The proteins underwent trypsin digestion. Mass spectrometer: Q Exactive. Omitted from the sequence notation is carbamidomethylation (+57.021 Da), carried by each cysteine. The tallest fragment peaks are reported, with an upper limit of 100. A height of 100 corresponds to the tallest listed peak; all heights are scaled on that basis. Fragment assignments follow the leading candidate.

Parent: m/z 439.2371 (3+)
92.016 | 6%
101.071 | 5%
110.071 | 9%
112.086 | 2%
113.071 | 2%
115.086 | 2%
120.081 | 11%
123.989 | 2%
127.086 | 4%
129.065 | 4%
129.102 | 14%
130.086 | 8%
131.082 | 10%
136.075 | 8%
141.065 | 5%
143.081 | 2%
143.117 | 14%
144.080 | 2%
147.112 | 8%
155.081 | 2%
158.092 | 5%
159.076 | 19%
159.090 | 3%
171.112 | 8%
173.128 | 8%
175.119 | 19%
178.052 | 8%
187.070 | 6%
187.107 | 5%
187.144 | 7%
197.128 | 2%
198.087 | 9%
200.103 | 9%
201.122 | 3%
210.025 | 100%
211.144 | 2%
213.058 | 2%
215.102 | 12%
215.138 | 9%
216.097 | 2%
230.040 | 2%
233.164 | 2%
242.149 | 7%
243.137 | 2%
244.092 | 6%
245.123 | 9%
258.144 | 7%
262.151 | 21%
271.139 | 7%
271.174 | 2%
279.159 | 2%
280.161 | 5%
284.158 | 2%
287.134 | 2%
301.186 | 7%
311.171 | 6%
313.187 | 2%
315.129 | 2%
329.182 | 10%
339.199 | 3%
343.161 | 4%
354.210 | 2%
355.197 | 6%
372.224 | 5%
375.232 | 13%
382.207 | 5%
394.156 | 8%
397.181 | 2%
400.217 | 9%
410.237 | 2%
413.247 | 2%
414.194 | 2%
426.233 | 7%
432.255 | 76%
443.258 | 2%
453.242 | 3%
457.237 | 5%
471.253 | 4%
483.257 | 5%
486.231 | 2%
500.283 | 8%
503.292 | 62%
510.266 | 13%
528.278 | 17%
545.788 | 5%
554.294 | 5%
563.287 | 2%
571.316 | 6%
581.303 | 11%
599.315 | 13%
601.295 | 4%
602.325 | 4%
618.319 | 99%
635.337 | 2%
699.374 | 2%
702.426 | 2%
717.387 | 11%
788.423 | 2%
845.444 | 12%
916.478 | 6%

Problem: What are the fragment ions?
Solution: 175.12 y1 | 262.15 y2 | 375.23 y3 | 432.26 y4 | 503.29 y5 | 618.32 y6 | 717.39 y7 | 788.42 y8 | 845.44 y9 | 916.48 y10 | 159.08 b2 | 216.10 b3 | 329.18 b4 | 400.22 b5 | 471.25 b6 | 528.28 b7 | 599.32 b8 | 158.09 y1-NH3 | 245.12 y2-NH3 | 601.30 y6-NH3 | 699.37 y7-H2O | 141.07 b2-H2O | 198.09 b3-H2O | 311.17 b4-H2O | 382.21 b5-H2O | 453.24 b6-H2O | 510.27 b7-H2O | 581.30 b8-H2O | 131.08 a2 | 301.19 a4 | 372.22 a5 | 443.26 a6 | 500.28 a7 | 571.32 a8 | 101.07 int(AG-CO) | 115.09 int(AA-CO) | 129.07 int(AG) | 143.08 int(AA) | 143.12 int(GL-CO) | 171.11 int(GL) | 173.13 int(IS-CO) | 187.07 int(DA) | 187.11 int(VD-CO) | 200.10 int(AAG) | 201.12 int(IS) | 215.10 int(VD) | 242.15 int(GLA) | 244.09 int(DAG) | 258.14 int(SGL) | 271.14 int(AAGA) | 313.19 int(GLAA) | 343.16 int(GAVD) | 112.09 Imm-R-NH3

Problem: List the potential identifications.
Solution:
* ASGLAAGAVDAGISR: 99%

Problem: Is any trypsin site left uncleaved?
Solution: No site was missed.